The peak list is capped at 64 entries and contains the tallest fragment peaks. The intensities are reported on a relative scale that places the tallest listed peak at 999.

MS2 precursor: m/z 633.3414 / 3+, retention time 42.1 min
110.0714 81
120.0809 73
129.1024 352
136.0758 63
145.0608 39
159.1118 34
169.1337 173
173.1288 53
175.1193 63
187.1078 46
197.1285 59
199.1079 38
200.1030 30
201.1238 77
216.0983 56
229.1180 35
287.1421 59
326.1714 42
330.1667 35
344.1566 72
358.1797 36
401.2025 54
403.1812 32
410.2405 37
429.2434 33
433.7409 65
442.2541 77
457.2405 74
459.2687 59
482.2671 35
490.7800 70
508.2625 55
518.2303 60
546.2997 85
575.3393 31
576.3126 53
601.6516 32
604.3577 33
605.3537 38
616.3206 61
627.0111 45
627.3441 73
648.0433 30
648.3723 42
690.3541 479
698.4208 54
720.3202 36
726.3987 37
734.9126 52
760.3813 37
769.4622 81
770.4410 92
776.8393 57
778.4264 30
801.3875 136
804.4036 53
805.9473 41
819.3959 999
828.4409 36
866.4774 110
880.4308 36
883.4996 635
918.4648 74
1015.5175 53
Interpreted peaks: 819.3959 = y8; 883.4996 = b9; 690.3541 = y7; 169.1337 = int PV-28; 801.3875 = y8-18; 866.4774 = b9-17; 546.2997 = y5; 769.4622 = b8; 442.2541 = b9^2; 918.4648 = y9; 457.2405 = b5; 627.3441 = precursor-18^3; 344.1566 = b4; 490.7800 = b10^2; 433.7409 = b9-17^2; 459.2687 = y4; 197.1285 = int PV; 216.0983 = b3; 508.2625 = y10^2; 698.4208 = b7; 1015.5175 = y10; 326.1714 = int PVE; 145.0608 = b2; 229.1180 = y2-17; 482.2671 = b10-17^2; 429.2434 = a5; 200.1030 = int AQ
Peptide: SGAQIKIANPVEGSSGRQV (very strong)
Chemical formula: C79H136N26O28
Calculated mass: 1897.0017 Da
Precursor error: +0.3 ppm
Explained intensity: 64%
Cleavages seen: 12 of 18
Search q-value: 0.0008
Taxon: Homo sapiens
Precursor neutral mass: 1897.002 Da

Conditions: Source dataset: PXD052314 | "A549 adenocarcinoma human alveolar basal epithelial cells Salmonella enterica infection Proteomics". Species in the dataset: Escherichia coli and Homo sapiens. Recorded for this sample: strain: A549; material: cells. The experiment did not involve protease digestion of the sample. Measured on Orbitrap Exploris 480 (HCD).